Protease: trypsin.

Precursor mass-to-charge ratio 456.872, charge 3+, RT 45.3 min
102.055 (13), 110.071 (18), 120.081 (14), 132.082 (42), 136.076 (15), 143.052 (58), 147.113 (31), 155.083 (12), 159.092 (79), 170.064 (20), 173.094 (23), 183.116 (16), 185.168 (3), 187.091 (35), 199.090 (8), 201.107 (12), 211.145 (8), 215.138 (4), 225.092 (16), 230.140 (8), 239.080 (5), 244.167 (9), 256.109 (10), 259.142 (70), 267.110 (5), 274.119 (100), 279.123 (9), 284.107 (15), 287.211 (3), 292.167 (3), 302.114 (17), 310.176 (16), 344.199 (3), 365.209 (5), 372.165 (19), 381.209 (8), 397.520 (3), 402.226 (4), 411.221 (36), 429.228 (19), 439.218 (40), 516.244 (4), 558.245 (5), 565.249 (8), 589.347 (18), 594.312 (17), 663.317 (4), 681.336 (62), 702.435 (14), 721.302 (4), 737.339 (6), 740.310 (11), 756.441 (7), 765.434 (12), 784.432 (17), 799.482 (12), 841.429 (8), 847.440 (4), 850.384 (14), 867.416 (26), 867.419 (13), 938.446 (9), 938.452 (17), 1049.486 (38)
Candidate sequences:
- DWEAWSHFYK - 0.99
PTMs: none; Theoretical neutral mass: 1367.5935 Da; Explained intensity: 43%; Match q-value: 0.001; Neutral mass: 1367.594 Da; Residues whose order the peaks leave open: D1-W2, S6-F8
Annotation: 147.113 (y_1); 310.176 (y_2); 681.336 (y_5); 867.416 (y_6); 938.452 (y_7); 302.114 (b_2); 292.167 (y_2-H2O); 850.384 (y_6-NH3); 1049.486 (y_8-H2O); 284.107 (b_2-H2O); 274.119 (a_2); 372.165 (int SHF); 558.245 (int WSHF); 102.055 (immonium E); 110.071 (immonium H); 120.081 (immonium F); 136.076 (immonium Y); 159.092 (immonium W)